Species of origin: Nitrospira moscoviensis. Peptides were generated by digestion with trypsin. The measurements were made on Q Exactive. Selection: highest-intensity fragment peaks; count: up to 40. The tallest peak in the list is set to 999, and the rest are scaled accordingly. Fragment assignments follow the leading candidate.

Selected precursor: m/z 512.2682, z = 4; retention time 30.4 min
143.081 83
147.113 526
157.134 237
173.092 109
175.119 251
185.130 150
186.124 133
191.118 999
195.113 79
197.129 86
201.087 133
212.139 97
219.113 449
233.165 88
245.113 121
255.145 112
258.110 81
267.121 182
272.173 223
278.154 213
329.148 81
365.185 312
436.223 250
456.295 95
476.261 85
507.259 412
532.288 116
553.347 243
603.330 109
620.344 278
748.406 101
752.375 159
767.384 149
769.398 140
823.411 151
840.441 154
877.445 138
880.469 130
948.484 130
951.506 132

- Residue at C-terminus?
  K (lysine).

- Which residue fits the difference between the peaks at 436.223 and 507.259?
  Subtraction gives 71.036, which matches the residue mass of alanine (A) (71.037).

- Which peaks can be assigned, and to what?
  147.113 y1 +K
278.154 y2 +M
365.185 y3 +S
436.223 y4 +A
507.259 y5 +A
620.344 y6 +L
748.406 y7 +Q
877.445 y8 +E
948.484 y9 +A
219.113 b2 +FA
191.118 a2
143.081 internal AA
157.134 internal AL-28
173.092 internal AE-28
185.130 internal AL
186.124 internal GK
201.087 internal AE
258.110 internal EQ
329.148 internal AEQ
532.288 internal LFRD

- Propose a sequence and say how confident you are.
  FALFRDYGKAEQLAASMK
Certainty: near certain, 99%

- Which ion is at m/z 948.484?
  m/z 948.484, ion y9, the last 9 residues (AEQLAASMK), charge 1+.

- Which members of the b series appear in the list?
  b2.

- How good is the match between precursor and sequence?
  m/z calculated: 512.2674. Resulting error: +1.6 ppm.